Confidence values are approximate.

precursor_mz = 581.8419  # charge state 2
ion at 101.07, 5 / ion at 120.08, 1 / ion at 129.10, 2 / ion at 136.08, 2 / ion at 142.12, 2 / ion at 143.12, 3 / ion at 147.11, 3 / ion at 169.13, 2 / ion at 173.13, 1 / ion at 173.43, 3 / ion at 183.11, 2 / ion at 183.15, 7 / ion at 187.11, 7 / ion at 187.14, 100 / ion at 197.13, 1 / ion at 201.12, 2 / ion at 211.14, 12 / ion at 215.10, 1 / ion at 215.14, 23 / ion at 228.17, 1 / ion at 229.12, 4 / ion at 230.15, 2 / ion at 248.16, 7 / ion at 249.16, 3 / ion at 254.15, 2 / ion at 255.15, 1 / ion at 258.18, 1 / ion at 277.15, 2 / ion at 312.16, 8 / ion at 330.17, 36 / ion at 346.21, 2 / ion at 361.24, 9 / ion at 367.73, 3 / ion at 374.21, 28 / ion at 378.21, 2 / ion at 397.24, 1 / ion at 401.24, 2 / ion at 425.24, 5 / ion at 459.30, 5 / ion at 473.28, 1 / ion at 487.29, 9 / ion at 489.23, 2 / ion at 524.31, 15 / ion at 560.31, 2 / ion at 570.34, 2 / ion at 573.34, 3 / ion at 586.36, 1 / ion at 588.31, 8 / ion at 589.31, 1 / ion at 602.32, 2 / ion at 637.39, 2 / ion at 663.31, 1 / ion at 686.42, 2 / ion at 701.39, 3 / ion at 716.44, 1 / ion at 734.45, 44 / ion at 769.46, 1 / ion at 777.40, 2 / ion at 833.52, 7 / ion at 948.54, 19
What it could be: {"TLDVPIYITK": 0.99}
Mods: none | Elemental formula: C55H91N11O16 | Calculated mass: 1161.6645 Da | Error: +4.1 ppm | Intensity explained: 83% | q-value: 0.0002 | Neutral mass: 1161.669 Da | Order taken from the database: T1-L2
Peak annotations:
mz,ion
187.14,a2
734.45,y6
330.17,b3
374.21,int(PIY)
215.14,b2
948.54,y8
524.31,y4
211.14,int(PI)
487.29,int(PIYI)
361.24,y3
312.16,b3-H2O
248.16,y2
183.15,int(PI-CO)
833.52,y7
425.24,int(LDVP)
229.12,int(LD)
147.11,y1
367.73,y6++
249.16,int(IY-CO)
277.15,int(IY)
637.39,y5
378.21,int(YIT)
201.12,int(LD-CO)
230.15,y2-H2O
136.08,imm Y
129.10,y1-H2O
473.28,int(VPIY)
716.44,y6-H2O
197.13,b2-H2O
215.10,int(DV)

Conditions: The sample under study is from Arabidopsis thaliana. Proteins were cut into peptides with trypsin. Instrument = Q Exactive; fragmentation = HCD.